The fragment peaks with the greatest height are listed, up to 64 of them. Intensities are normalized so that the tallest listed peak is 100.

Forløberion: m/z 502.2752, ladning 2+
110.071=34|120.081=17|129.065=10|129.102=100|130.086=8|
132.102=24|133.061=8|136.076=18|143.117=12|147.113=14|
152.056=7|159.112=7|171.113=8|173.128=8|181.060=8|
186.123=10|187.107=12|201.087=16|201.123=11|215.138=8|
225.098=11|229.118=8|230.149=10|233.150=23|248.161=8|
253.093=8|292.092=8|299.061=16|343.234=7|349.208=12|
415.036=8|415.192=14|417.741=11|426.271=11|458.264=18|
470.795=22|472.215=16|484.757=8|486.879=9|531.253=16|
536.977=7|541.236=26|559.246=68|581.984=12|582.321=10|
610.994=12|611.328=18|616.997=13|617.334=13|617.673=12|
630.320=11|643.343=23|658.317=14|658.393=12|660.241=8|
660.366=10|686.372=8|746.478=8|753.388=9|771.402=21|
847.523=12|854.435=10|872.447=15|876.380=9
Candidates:
  KTIDGQQTI, 0.99
Modifications: none
Formula: C42H74N12O16
Calculated monoisotopic mass: 1002.5346 Da
Intensity explained: 18%
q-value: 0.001
Taxon: Homo sapiens
Measured neutral mass: 1002.536 Da
Residues whose order the peaks leave open: K1-T2, G5-Q6
Fragment annotation:
y1	132.102
y2	233.150
b6	643.343
b7	771.402
b4	458.264
b8	872.447
b2	230.149
b8-H2O	854.435
b7-H2O	753.388
y2-H2O	215.138
b3	343.234

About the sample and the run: Species of origin: Homo sapiens. The study maps HLA class I peptides presented by primary hepatocytes isolated from liver tissue of patients with HBV infection and/or hepatocellular carcinoma, to find HBV-derived and tumour-associated antigen peptides for immunotherapy. Hepatocytes from tumour-free and tumour tissues were isolated without perfusion, HLA-I complexes were immunoprecipitated, and the eluted peptides were identified by LC-MS/MS. Experimental condition: extract: HLA-I bound peptides (immunoprecipitation). Which protease was used? None; the peptides were measured undigested. Peptides were fragmented with HCD and the spectra were recorded on Orbitrap Fusion Lumos.